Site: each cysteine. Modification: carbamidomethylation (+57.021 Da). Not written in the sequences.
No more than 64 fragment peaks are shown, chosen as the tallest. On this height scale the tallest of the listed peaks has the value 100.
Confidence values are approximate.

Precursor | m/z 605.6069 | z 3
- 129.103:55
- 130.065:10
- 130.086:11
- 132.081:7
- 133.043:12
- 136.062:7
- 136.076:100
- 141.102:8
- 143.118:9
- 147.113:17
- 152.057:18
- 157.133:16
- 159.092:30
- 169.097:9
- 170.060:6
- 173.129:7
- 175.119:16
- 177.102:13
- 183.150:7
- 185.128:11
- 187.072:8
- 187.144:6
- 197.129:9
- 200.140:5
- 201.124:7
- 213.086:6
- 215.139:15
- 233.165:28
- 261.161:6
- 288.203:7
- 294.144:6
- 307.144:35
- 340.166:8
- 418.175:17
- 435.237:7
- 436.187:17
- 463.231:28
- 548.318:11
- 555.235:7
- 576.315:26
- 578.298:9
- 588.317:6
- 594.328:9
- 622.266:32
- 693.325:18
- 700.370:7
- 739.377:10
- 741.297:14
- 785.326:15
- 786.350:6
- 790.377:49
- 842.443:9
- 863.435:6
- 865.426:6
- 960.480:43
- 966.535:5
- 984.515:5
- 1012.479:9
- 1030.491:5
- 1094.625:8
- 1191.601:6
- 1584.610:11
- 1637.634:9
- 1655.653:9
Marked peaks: 147.113 y(1) +K | 307.144 y(2) +C | 436.187 y(3) +E | 622.266 y(4) +W | 785.326 y(5) +Y | 594.328 b(5) | 1030.491 b(9) | 129.103 y(1)-H2O | 130.086 y(1)-NH3 | 418.175 y(3)-H2O | 463.231 b(4)-H2O | 576.315 b(5)-H2O | 739.377 b(6)-H2O | 1012.479 b(9)-H2O | 215.139 a(2) | 187.072 internal GE | 133.043 immonium C(cam) | 136.076 immonium Y | 159.092 immonium W
Ranked matches:
#1 ELTHIYSGEYWECK | strong, 90%
Modifications: only the fixed ones | Chemical formula: C82H115N19O26S | Calculated mass: 1813.7981 Da | Precursor mass error: +0.4 ppm | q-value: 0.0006 | Protein: Oxysterol-binding protein 1 (Osbp, Q3B7Z2) | Stretches of unproven order: E1-I5, Y6-E9

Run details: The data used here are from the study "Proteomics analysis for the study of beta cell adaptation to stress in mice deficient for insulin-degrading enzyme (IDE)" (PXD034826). The sample was obtained from Mus musculus. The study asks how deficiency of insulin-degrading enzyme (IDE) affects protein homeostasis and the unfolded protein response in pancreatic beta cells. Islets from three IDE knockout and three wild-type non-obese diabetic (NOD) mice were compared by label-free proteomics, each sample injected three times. The sample: strain: NOD; material: pancreatic islets. Cleaved with trypsin. The spectra were recorded on timsTOF. Fragments with a clear isotope pattern were recalculated as singly charged ions.